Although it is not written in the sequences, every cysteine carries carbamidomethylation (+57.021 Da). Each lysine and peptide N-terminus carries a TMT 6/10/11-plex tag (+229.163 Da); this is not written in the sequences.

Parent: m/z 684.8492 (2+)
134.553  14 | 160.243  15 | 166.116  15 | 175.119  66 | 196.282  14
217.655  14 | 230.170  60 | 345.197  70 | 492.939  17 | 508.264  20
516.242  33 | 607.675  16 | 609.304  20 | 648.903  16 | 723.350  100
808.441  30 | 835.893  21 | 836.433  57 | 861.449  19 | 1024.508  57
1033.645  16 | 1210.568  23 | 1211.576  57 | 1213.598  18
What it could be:
1. DYTNLPSSSR [near certain, 99%]
Elemental formula: C55[13C]4H94N15[15N]O21 | Calculated mass: 1367.6884 Da | Share of listed intensity explained: 68% | Cleavages seen: 6 of 9 | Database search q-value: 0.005 | Neutral mass: 1367.684 Da | Order taken from the database: P6-S9
Labelled peaks:
b4 723.350
b1 345.197
y1 175.119
intact tag 230.170
b5 836.433
y9 1024.508
y5-NH3 516.242
a5 808.441
b2 508.264
b3 609.304
y8 861.449

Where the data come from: This one is from Homo sapiens. Protein cleavage by trypsin.